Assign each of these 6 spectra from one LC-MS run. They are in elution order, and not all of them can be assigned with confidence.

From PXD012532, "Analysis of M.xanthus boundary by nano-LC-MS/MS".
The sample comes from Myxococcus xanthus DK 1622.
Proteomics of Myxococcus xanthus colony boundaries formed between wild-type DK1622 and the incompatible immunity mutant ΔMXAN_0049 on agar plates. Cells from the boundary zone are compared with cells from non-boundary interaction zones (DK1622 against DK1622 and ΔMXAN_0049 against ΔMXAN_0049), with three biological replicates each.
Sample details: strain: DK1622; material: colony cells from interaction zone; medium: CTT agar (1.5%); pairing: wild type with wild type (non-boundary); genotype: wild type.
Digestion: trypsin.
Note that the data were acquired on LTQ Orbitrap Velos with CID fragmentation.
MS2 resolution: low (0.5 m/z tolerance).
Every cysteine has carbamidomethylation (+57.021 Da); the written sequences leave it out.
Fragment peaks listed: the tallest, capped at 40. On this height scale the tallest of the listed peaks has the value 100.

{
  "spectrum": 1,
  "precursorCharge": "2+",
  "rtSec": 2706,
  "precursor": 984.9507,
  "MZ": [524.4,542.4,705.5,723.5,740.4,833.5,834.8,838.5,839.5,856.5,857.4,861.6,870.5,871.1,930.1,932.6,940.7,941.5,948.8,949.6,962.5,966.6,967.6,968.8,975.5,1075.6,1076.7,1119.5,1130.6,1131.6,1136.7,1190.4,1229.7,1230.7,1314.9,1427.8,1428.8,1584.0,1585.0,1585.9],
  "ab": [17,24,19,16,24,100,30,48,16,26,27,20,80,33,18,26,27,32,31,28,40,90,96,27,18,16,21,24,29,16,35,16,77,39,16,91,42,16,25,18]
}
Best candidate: NDPTNPTPAEVPESAQSSK (90%)
Modifications: none
Assigned peaks:
524.4  b5-H2O
542.4  b5
705.5  y14-H2O 2+
723.5  b7-NH3
740.4  b7
833.5  y8
861.6  y17-H2O 2+
870.5  y17 2+
932.6  y9
1119.5  b11-NH3
1136.7  b11
1229.7  y12
1230.7  y12 isotope
1427.8  y14
1428.8  y14 isotope

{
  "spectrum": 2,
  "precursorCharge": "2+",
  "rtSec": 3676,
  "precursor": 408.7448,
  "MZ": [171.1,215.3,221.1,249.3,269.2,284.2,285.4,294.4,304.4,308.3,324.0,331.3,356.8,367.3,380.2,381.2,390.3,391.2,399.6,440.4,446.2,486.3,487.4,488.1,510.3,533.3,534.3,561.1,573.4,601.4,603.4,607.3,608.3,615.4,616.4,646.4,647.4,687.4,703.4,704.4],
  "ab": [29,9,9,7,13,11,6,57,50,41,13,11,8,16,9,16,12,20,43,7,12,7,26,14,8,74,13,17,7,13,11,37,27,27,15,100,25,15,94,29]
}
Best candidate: LGLSDALK (99%)
Modifications: none
Assigned peaks:
171.1  b2
284.2  b3
324.0  y6 2+
331.3  y3
399.6  parent-H2O 2+
446.2  y4
486.3  b5
533.3  y5
534.3  y5 isotope
646.4  y6
647.4  y6 isotope
703.4  y7
704.4  y7 isotope

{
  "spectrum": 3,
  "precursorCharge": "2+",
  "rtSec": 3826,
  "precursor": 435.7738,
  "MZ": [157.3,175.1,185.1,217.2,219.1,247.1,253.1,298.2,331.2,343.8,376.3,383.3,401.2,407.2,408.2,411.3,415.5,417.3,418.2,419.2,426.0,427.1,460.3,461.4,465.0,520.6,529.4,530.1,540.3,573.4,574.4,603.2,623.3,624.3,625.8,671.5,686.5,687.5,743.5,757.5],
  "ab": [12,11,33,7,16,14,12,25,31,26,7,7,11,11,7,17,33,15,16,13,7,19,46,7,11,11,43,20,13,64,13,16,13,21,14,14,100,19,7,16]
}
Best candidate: ALLLGEVR (70%)
Assigned peaks:
157.3  a2 or y1-H2O
175.1  y1
185.1  b2
298.2  b3
343.8  y6 2+
383.3  a4
411.3  b4
460.3  y4
461.4  y4 isotope
573.4  y5
574.4  y5 isotope
686.5  y6
687.5  y6 isotope

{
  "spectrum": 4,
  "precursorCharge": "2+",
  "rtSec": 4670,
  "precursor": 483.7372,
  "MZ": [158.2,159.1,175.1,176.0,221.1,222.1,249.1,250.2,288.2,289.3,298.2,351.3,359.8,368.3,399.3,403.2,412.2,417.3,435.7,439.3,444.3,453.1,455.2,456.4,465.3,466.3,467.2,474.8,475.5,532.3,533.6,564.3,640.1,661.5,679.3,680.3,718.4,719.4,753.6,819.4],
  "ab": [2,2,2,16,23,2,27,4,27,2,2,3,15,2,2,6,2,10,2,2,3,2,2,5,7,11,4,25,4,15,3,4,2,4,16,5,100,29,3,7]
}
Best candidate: FTWEDLR (99%)
Modifications: none
Assigned peaks:
158.2  y1-NH3
159.1  Imm-W
175.1  y1
221.1  a2
249.1  b2
288.2  y2
359.8  y5 2+
403.2  y3
417.3  b3-H2O
474.8  parent-H2O 2+
532.3  y4
564.3  b4
679.3  b5
680.3  b5 isotope
718.4  y5
719.4  y5 isotope
819.4  y6

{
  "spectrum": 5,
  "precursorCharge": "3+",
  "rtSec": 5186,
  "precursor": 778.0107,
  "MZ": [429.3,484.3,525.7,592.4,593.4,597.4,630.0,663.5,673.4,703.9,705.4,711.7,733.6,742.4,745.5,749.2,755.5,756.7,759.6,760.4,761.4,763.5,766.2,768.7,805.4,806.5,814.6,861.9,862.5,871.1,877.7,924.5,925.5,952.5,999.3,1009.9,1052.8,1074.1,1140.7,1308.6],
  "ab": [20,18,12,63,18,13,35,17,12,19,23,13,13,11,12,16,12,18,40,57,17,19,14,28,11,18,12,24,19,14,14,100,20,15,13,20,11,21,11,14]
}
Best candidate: DSDCDGLTDAEEFATIYPGGAK (45%); else DSDCDGLTDAEEFATLYPGGAK (45%)
Assigned peaks for the leading candidate:
429.3  y5
592.4  y6
705.4  y7
763.5  b7
805.4  b15-H2O 2+
806.5  y8
814.6  b15 2+
877.7  y9
952.5  b17 2+
1308.6  b12

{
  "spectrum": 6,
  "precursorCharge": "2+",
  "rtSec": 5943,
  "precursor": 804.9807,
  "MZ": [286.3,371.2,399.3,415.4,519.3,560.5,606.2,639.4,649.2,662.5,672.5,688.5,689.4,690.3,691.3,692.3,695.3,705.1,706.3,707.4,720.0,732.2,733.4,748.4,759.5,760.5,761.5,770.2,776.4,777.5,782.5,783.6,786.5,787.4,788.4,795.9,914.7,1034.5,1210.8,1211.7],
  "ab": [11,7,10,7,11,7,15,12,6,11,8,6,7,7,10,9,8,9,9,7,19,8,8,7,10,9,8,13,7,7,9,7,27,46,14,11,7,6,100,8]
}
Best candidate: ADVIPAGALILLESVK (90%)
Modifications: none
Assigned peaks:
286.3  b3
371.2  a4
399.3  b4
606.2  y12 2+ or b7-H2O
662.5  y13 2+
688.5  y6
695.3  b8
795.9  parent-H2O 2+
914.7  y8
1034.5  b11
1210.8  y12
1211.7  y12 isotope